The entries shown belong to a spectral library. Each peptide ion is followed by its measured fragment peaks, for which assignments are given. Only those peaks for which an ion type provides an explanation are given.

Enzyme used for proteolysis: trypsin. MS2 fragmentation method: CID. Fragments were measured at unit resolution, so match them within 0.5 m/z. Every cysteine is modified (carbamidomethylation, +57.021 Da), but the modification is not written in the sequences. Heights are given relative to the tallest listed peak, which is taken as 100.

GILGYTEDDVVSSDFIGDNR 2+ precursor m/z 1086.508
461.1 25 y4
574.2 12 y5
721.2 15 y6
836.2 16 y7
923.3 20 y8
924.3 10 y8 13C
944.9 13 y17(2+)
993.3 10 y9-17
1001.3 18 y18(2+)
1010.3 100 y9
1011.3 53 y9 13C
1045.3 16 b10-18
1063.3 14 b10
1109.4 37 y10
1110.3 23 y10 13C
1144.4 18 b11-18
1162.4 28 b11
1208.4 10 y11
1231.4 8 b12-18
1249.4 9 b12
1711.6 15 b16
1712.6 14 b16 13C
Match probability: 0.99